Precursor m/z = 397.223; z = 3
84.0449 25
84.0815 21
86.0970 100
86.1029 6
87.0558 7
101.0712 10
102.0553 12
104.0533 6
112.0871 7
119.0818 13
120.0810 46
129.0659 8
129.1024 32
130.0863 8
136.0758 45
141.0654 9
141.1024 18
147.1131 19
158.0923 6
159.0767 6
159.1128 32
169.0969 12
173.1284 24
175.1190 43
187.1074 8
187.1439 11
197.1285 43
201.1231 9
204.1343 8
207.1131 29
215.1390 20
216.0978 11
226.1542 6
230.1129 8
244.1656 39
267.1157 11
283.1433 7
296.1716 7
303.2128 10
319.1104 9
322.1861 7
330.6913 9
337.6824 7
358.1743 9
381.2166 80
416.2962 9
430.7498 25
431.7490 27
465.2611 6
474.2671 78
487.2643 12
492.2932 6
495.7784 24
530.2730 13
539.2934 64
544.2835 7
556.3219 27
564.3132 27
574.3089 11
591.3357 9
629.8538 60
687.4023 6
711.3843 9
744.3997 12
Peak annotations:
mz,ion
84.0449,E-H2O immonium
86.0970,L/I immonium
102.0553,a1+
112.0871,R-NH3 immonium
158.0923,y1-NH3+
175.1190,y1+
215.1390,a2+
330.6913,y5++
381.2166,y6++
430.7498,y7++
465.2611,y8-H2O++
474.2671,y8++
744.3997,y6-NH3+
Interpretation: ELSVTISRER
ID confidence: 0.99
Modified residues: none | Molecular formula: C49H88N16O18 | Theoretical neutral mass: 1188.6463 Da | Cleavages seen: 5 of 9 | Residues whose order the peaks leave open: E1-L2, I6-E9

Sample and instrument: Derived from Mus musculus. Sample conditions: strain: NRAS-mutated mouse melanoma cells; material: cultured melanoma cells; medium: HAM F-12 with 10% fetal bovine serum; extract: anti-ARAF immunoprecipitation, on-bead tryptic digest. Protease for the digest: trypsin. Fragment spectra were generated by HCD and measured on Q Exactive HF-X.